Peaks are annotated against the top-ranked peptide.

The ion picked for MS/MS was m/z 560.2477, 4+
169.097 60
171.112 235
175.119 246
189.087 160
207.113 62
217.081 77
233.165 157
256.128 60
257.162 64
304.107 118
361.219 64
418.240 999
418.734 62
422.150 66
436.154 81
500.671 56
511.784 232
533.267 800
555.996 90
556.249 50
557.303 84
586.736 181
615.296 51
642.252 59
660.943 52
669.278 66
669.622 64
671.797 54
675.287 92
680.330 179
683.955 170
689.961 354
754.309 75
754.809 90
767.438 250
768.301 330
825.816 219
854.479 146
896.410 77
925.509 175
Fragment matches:
418.240,y4
533.267,y5
689.961,y18^3
175.119,y1
171.112,b2
680.330,y6
189.087,int DT-CO
555.996,precursor-NH3^4
896.410,y8
217.081,int DT
361.219,y3
257.162,y2-NH3
660.943,y17^3
556.249,precursor-NH3^4 isotope
ID: GLSEDTTEETLKESFDGSVR with a calcium ion in place of two protons (+37.947 Da); the site is not settled
ID confidence: about even
Observed mass: 2236.962 Da

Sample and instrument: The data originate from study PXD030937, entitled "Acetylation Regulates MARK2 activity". Origin (species): Homo sapiens. The sample: strain: 293A; material: immunopurified MARK2 gel band from transfected cells; genotype: MARK2-K82R (kinase inactive) overexpression. The digesting enzyme was trypsin. Spectra were acquired by HCD fragmentation; the instrument was Q Exactive HF.